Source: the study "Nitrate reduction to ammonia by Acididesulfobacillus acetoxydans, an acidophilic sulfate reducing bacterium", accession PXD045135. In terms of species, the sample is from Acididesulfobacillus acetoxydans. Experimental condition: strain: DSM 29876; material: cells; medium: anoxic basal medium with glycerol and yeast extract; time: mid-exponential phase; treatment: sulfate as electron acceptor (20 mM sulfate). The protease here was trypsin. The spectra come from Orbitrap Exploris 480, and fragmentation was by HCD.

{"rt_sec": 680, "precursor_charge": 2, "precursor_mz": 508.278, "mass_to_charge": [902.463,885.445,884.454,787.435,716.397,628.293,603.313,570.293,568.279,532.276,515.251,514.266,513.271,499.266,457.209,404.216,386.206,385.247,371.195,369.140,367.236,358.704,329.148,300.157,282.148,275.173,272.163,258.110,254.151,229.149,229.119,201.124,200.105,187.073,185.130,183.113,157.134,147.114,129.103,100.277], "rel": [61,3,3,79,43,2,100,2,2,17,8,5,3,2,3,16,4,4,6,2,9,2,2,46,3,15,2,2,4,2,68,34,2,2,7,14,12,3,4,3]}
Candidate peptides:
- LDALAQEGAK, probability 99%
Modified residues: none
Monoisotopic mass: 1014.5346 Da
Cleavages seen: 8 of 9
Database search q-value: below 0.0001
Source protein: Desulfoferrodoxin (DEACI_0924, A0A8S0WEM5)
What each peak is:
* 147.114 = y1
* 275.173 = y3
* 404.216 = y4
* 532.276 = y5
* 603.313 = y6
* 716.397 = y7
* 358.704 = y7^2
* 787.435 = y8
* 902.463 = y9
* 229.119 = b2
* 300.157 = b3
* 129.103 = y1-H2O
* 386.206 = y4-H2O
* 514.266 = y5-H2O
* 515.251 = y5-NH3
* 884.454 = y9-H2O
* 282.148 = b3-H2O
* 201.124 = a2
* 272.163 = a3
* 157.134 = internal AL-CO
* 185.130 = internal AL
* 187.073 = internal DA
* 200.105 = internal AQ
* 258.110 = internal QE
* 329.148 = internal AQE
* 371.195 = internal DALA